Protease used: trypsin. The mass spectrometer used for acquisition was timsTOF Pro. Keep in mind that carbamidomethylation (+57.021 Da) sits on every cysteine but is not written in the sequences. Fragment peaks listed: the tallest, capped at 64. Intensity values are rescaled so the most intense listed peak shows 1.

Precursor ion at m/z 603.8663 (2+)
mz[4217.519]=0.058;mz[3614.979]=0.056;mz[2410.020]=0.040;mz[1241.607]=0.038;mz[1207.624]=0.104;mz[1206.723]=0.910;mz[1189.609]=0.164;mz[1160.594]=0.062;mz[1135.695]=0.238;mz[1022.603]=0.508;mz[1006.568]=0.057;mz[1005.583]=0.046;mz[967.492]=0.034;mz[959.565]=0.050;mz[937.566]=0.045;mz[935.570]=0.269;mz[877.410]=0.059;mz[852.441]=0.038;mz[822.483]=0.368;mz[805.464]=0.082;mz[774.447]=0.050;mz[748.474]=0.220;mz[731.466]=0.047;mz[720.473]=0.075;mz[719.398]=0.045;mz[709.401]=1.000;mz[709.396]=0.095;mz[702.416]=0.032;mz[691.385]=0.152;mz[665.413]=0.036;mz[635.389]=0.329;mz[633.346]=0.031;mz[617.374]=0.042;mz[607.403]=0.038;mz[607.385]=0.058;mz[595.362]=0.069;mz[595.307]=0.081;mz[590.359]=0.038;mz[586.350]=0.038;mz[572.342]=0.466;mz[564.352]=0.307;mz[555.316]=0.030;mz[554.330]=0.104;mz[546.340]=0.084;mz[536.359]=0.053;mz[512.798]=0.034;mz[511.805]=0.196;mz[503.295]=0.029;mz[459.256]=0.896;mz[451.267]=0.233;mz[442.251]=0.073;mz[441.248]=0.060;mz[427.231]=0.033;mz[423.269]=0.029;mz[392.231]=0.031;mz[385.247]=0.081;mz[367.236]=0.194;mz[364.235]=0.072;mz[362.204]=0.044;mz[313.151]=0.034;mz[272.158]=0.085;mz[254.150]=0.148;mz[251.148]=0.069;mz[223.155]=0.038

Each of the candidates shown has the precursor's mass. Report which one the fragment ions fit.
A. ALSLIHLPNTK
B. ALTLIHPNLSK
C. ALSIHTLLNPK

ALSLIHLPNTK, listed as A.

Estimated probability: 0.99
Assigned peaks: 223.155 internal-IH-CO, 251.148 internal-IH, 254.150 b3-H2O, 272.158 b3, 313.151 internal-PNT, 362.204 y3, 364.235 internal-LIH, 367.236 b4-H2O, 385.247 b4, 423.269 b8 2+, 441.248 y4-H2O, 451.267 internal-SLIH, 459.256 y4, 503.295 y9-NH3 2+, 511.805 y9 2+, 554.330 y5-H2O, 555.316 y5-NH3, 572.342 y5, 617.374 b6-H2O, 635.389 b6, 691.385 y6-H2O, 709.401 y6, 748.474 b7, 805.464 y7-NH3, 822.483 y7, 935.570 y8, 959.565 b9, 1005.583 y9-NH3, 1022.603 y9, 1135.695 y10, 1206.723 parent